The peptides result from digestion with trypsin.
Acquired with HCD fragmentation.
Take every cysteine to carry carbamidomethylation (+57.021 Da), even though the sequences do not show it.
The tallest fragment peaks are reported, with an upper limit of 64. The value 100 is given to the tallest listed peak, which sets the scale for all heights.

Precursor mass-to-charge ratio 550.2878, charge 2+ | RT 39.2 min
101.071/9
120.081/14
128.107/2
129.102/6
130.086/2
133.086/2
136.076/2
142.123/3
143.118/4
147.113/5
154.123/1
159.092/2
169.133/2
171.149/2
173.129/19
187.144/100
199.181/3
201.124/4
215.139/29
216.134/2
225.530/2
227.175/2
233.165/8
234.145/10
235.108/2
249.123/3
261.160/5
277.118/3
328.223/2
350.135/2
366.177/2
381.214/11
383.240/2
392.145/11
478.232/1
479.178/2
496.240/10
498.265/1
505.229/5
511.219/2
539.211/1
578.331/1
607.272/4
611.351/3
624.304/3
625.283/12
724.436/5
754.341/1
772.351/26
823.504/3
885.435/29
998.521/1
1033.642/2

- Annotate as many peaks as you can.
  147.113 -> y1 +K, 234.145 -> y2 +S, 381.214 -> y3 +F, 496.240 -> y4 +D, 625.283 -> y5 +E, 772.351 -> y6 +F, 885.435 -> y7 +L, 998.521 -> y8 +L, 215.139 -> b2 +TL, 328.223 -> b3 +L, 129.102 -> y1-H2O, 130.086 -> y1-NH3, 216.134 -> y2-H2O, 478.232 -> y4-H2O, 607.272 -> y5-H2O, 754.341 -> y6-H2O, 187.144 -> a2, 199.181 -> internal LL-CO, 227.175 -> internal LL, 233.165 -> internal LF-CO, 235.108 -> internal FS, 249.123 -> internal FE-CO, 261.160 -> internal LF, 277.118 -> internal FE, 350.135 -> internal DFS, 392.145 -> internal FED, 479.178 -> internal EDFS, 505.229 -> internal LFED, 539.211 -> internal FEDF, 120.081 -> immonium F

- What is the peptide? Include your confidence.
  TLLFEDFSK
ID confidence: 0.99

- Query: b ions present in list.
  b2 and b3.

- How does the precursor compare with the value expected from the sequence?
  Compared with the calculated m/z (550.2871), the error amounts to +1.2 ppm.

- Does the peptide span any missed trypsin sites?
  Count: 0.

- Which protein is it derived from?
  Sigma intracellular receptor 2 (Tmem97, Q8VD00), residues 117 to 125.